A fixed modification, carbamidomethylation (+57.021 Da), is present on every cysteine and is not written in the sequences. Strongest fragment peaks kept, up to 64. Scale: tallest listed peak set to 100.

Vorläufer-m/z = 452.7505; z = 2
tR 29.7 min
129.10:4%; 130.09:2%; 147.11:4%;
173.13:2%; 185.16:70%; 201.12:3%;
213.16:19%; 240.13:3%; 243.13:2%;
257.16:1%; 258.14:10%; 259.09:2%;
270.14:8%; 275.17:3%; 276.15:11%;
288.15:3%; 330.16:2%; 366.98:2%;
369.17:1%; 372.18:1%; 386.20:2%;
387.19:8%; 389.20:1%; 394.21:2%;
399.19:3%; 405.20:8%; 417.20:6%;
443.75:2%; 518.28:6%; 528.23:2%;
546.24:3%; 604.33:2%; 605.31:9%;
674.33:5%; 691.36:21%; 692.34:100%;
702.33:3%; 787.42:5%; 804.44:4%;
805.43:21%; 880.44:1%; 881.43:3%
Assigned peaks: {"692.34": "y6", "185.16": "a2", "805.43": "y7", "213.16": "b2", "276.15": "y2", "258.14": "y2-18", "605.31": "y5", "270.14": "LSS-18 internal", "387.19": "y3-18", "405.20": "y3", "518.28": "y4", "417.20": "SSIE internal", "787.42": "y7-18", "674.33": "y6-18", "129.10": "y1-18", "147.11": "y1", "201.12": "LS internal", "288.15": "LSS internal", "243.13": "IE internal", "259.09": "EQ[Deamidated] internal", "173.13": "LS-28 internal", "443.75": "p-18^2+", "130.09": "y1-17", "330.16": "SIE internal", "394.21": "y7-18^2+", "372.18": "IEQ[Deamidated] internal"}
Ranked matches:
* VLSSIEQ[Deamidated]K, 50%
* VISSIEQ[Deamidated]K, 50%
Leucine and isoleucine cannot be told apart here.
Neutral mass: 903.486 Da

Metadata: The sample analysed here came from Homo sapiens. The sample was digested using trypsin. Ions fragmented via HCD.